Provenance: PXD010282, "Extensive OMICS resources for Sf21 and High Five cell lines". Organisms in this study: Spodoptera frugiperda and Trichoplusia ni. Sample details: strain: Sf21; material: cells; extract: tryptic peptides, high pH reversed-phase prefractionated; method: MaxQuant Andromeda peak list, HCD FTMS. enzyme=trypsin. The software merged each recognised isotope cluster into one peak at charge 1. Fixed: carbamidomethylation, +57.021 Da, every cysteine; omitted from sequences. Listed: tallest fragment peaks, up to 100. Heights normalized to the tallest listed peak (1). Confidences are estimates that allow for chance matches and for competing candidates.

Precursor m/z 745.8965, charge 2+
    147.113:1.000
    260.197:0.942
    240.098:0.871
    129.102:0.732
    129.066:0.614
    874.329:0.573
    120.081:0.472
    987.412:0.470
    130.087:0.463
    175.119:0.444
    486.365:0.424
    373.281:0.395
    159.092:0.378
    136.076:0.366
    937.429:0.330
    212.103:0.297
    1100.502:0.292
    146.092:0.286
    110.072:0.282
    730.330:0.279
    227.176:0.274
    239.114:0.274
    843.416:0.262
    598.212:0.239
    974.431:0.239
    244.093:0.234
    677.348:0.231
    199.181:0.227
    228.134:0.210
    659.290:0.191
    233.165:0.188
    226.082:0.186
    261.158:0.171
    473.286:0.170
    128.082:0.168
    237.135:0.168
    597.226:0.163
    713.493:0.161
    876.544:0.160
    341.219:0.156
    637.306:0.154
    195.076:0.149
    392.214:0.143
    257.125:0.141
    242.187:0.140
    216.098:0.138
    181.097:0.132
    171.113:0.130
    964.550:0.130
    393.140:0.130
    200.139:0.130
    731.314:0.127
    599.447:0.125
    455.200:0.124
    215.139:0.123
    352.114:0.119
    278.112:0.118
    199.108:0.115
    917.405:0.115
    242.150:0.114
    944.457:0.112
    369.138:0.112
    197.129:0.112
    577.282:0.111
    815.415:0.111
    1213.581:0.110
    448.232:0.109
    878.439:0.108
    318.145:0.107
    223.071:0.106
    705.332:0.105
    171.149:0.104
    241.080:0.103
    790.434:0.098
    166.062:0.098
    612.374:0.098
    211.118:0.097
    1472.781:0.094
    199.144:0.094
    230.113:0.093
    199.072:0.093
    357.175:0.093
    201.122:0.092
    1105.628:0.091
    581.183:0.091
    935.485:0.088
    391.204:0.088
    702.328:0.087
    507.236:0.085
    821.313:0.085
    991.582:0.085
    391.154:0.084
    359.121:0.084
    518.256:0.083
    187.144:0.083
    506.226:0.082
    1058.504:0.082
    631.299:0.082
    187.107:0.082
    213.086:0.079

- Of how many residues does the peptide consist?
  12 residues long.

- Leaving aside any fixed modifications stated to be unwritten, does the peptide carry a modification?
  No, nothing to report.

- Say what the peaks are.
  147.113 → y1
260.197 → y2
240.098 → b2-NH3
129.102 → y1-H2O
874.329 → b7-H2O
987.412 → b8-H2O
130.087 → y1-NH3
486.365 → y4
373.281 → y3
136.076 → Imm-Y
1100.502 → b9-H2O
239.114 → b2-H2O
598.212 → b5-NH3
597.226 → b5-H2O
713.493 → y6
341.219 → NIL internal
257.125 → b2
242.187 → y2-H2O
393.140 → NDY internal
599.447 → y5
369.138 → b3-NH3
1213.581 → b10-H2O
1105.628 → y9
991.582 → y8
359.121 → END internal
506.226 → DYNI internal

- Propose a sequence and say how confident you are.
  QQENDYNILILK
P(correct): 0.99

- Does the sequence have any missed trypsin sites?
  None were missed.